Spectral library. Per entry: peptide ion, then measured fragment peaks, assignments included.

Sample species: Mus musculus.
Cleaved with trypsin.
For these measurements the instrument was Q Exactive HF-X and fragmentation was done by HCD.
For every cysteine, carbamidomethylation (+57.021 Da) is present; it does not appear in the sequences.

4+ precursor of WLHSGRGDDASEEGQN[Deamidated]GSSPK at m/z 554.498
101.071 (19) (imm. Q),
102.055 (55) (imm. E),
110.072 (27) (imm. H),
129.066 (15),
129.103 (59) (y1-H2O),
129.113 (8) (imm. R),
130.050 (8),
130.086 (22) (y1-NH3),
147.113 (76) (y1),
157.109 (10),
159.091 (8) (imm. W),
169.061 (13),
175.119 (7),
186.088 (22) (internal GQ),
187.071 (7) (internal DA),
199.071 (6),
203.121 (7),
217.176 (12),
217.203 (14),
226.156 (7) (y2-H2O),
240.098 (6),
240.134 (11),
241.081 (8),
244.166 (41) (y2),
251.150 (8) (internal LH),
255.150 (6),
258.145 (32),
270.192 (38),
272.174 (21) (a2),
276.155 (47),
284.089 (7),
286.638 (7) (y6-H2O^2),
295.643 (6) (y6^2),
296.683 (14),
303.914 (9),
303.954 (9),
305.196 (10),
331.198 (15) (y3),
333.187 (8),
350.667 (13) (y7-H2O^2),
351.164 (5),
360.713 (27),
379.670 (7) (y8-NH3^2),
389.242 (17),
398.672 (6),
404.225 (9),
417.253 (14),
418.231 (11) (y4),
433.183 (6),
437.231 (16) (b3),
442.187 (12),
456.221 (6),
461.210 (7),
475.252 (46) (y5),
481.777 (8),
506.708 (13),
512.734 (11) (b9^2),
517.307 (10),
545.834 (9),
546.319 (40),
548.252 (27) (b10^2),
548.597 (7),
548.925 (6),
557.233 (6),
571.223 (8),
572.265 (6) (y6-H2O),
582.764 (28) (b11-H2O^2),
590.277 (100) (y6),
591.768 (33) (b11^2),
592.365 (24),
599.256 (6),
611.279 (7),
647.283 (28) (b12-H2O^2),
656.289 (54) (b12^2),
659.298 (8),
701.312 (13) (y7-NH3),
707.312 (7),
711.806 (7) (b13-H2O^2),
712.300 (9) (b13-NH3^2),
715.824 (8),
716.324 (10),
718.344 (7) (y7),
720.417 (52),
720.810 (29) (b13^2),
740.317 (6) (b14-H2O^2),
742.400 (9),
748.834 (7),
749.326 (17) (b14^2),
750.318 (10),
757.833 (8),
758.330 (20) (y8-NH3),
775.362 (18) (y8),
781.843 (6),
805.504 (21),
833.503 (67),
839.468 (32),
849.419 (5),
952.544 (9),
962.542 (64),
980.563 (6)
Posterior probability: 99%

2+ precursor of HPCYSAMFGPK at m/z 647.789
101.071 (9),
102.055 (7),
104.053 (4) (imm. M),
110.072 (79) (imm. H),
115.086 (3),
120.081 (17) (imm. F),
127.087 (3) (internal GP-CO),
129.102 (46) (y1-H2O),
130.086 (10) (y1-NH3),
133.043 (4) (imm. C(cam)),
136.063 (5),
136.076 (14) (imm. Y),
147.113 (23) (y1),
155.081 (5) (internal GP),
159.092 (5),
169.134 (4),
175.119 (10),
185.164 (6),
186.125 (4),
187.145 (6),
200.140 (4),
201.123 (5),
204.134 (4),
207.112 (4),
215.139 (6),
216.100 (5),
217.168 (5),
217.187 (5),
226.119 (4),
226.155 (7) (y2-H2O),
228.136 (4),
230.096 (8) (internal PC-CO),
231.118 (3),
235.120 (48) (b2),
240.133 (3),
241.081 (4),
244.138 (3),
244.166 (18) (y2),
249.089 (6),
258.089 (15) (internal PC),
258.144 (4),
260.197 (17),
262.151 (11),
286.130 (9),
301.188 (22) (y3),
303.905 (7),
303.952 (9),
359.204 (6),
364.156 (3),
369.142 (5),
370.131 (7),
372.234 (5),
377.139 (9) (b3-H2O),
388.134 (13),
389.138 (17),
389.240 (4),
390.245 (7),
412.154 (4),
448.256 (10) (y4),
474.245 (5),
484.224 (3),
502.230 (6),
519.286 (4),
530.299 (4),
579.258 (34) (y10^2),
593.278 (5),
630.320 (47),
631.306 (4),
638.786 (100) (precursor-H2O^2),
645.327 (4),
650.329 (5) (y6),
655.351 (4),
680.359 (4),
693.230 (4),
716.382 (4),
718.360 (4),
719.746 (3),
721.859 (4),
737.362 (11) (y7),
778.402 (4),
787.402 (3),
810.399 (5),
829.318 (3) (b7-H2O),
841.401 (8),
871.447 (4),
872.456 (4),
900.431 (25) (y8),
908.446 (3),
909.467 (3),
923.427 (4),
976.376 (5) (b8-H2O),
1020.514 (3),
1033.397 (5) (b9-H2O),
1036.509 (4),
1037.537 (3),
1051.408 (3) (b9),
1060.460 (27) (y9),
1062.462 (7),
1148.495 (3),
1157.508 (25) (y10)
Posterior probability: 99%

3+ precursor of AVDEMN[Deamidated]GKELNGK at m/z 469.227
101.071 (4),
102.056 (7) (imm. E),
104.053 (15) (imm. M),
110.072 (7),
120.081 (8),
129.103 (36) (y1-H2O),
130.087 (9) (y1-NH3),
133.043 (6),
136.076 (25),
141.066 (6),
143.118 (100) (a2),
147.113 (18) (y1),
159.077 (10),
159.112 (5),
169.098 (9),
171.113 (21) (b2),
175.119 (13),
181.060 (3),
185.165 (8),
186.124 (4) (y2-H2O),
187.072 (7),
187.108 (17) (y2-NH3),
198.124 (3),
199.071 (4),
201.123 (3),
204.134 (11) (y2),
215.103 (20),
215.139 (4),
216.371 (13),
217.082 (22),
226.119 (13),
233.095 (4),
243.134 (3),
244.093 (12),
244.165 (4),
245.049 (3),
245.077 (45),
282.150 (6),
283.144 (11),
286.140 (3) (b3),
299.135 (11),
303.147 (3),
303.930 (8),
307.143 (6),
311.669 (6),
318.177 (6) (y3),
320.172 (5),
322.187 (4),
341.217 (6),
353.187 (9),
362.193 (57),
373.134 (4),
373.213 (6) (y7^2),
376.724 (3),
410.701 (8),
411.729 (3),
419.708 (31),
423.747 (4),
430.728 (9) (y8^2),
450.283 (9),
453.161 (4),
460.241 (24),
487.239 (3) (y9-H2O^2),
496.248 (20) (y9^2),
505.242 (3),
543.272 (3) (y5-NH3),
551.762 (6) (y10-H2O^2),
560.303 (4) (y5),
560.769 (6) (y10^2),
563.294 (27),
574.280 (3),
575.277 (4),
609.277 (3) (y11-H2O^2),
609.780 (5) (y11-H2O^2+i),
611.299 (3),
612.282 (4),
613.341 (3),
618.280 (32) (y11^2),
622.333 (15),
629.306 (4),
631.356 (12),
667.812 (4) (y12^2),
688.396 (4) (y6),
700.372 (3),
723.379 (28),
726.328 (8),
745.425 (9) (y7),
746.419 (4),
751.357 (14),
763.386 (3),
776.371 (6),
791.390 (7),
809.403 (3),
820.386 (3),
838.406 (19),
842.434 (5) (y8-H2O),
843.424 (6) (y8-NH3),
860.447 (33) (y8),
991.489 (9) (y9),
992.477 (3)
Posterior probability: 99%